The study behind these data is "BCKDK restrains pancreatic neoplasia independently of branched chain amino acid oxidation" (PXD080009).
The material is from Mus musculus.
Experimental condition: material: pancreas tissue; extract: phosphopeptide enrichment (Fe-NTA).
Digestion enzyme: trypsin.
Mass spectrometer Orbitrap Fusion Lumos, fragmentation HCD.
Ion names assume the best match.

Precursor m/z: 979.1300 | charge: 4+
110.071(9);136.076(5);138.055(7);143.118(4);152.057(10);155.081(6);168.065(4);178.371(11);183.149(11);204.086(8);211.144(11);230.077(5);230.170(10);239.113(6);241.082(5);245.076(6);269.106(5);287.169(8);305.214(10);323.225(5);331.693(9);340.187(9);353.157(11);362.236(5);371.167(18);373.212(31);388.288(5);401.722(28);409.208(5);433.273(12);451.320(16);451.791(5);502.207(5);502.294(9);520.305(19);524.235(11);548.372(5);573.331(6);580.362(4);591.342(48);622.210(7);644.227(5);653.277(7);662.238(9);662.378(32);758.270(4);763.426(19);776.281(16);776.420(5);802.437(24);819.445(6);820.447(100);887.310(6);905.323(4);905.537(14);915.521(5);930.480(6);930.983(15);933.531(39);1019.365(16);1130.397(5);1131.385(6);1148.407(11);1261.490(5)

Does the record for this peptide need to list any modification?
Yes; a TMTpro tag on the N-terminus, phosphorylation on S12, phosphorylation on S16 and carbamidomethylation on C28.

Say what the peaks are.
371.167 y_3, 502.207 y_4, 662.238 y_5, 776.281 y_6, 905.323 y_7, 1019.365 y_8, 1148.407 y_9, 1261.490 y_10, 362.236 b_1, 433.273 b_2, 520.305 b_3, 591.342 b_4, 662.378 b_5, 763.426 b_6, 820.447 b_7, 933.531 b_8, 353.157 y_3-H2O, 644.227 y_5-H2O, 758.270 y_6-H2O, 887.310 y_7-H2O, 1130.397 y_9-H2O, 1131.385 y_9-NH3, 502.294 b_3-H2O, 573.331 b_4-H2O, 802.437 b_7-H2O, 915.521 b_8-H2O, 905.537 a_8, 183.149 internal-IP-CO, 211.144 internal-IP, 230.077 internal-ND, 239.113 internal-HT, 245.076 internal-DE, 269.106 internal-MH, 340.187 internal-PLE, 622.210 internal-PLES[Phospho]D, 110.071 imm(H), 305.214 cleaved tag

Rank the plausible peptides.
* [TMTpro]-GASAATGIPLES[Phospho]DEDS[Phospho]NDNDNDLENENC[Carbamidomethyl]MHTN: 0.98

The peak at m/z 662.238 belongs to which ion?
m/z 662.238 is identified as y_5, representing the last 5 residues (CMHTN), charge 1+.

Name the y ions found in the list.
y3, y4, y5, y6, y7, y8, y9 and y10.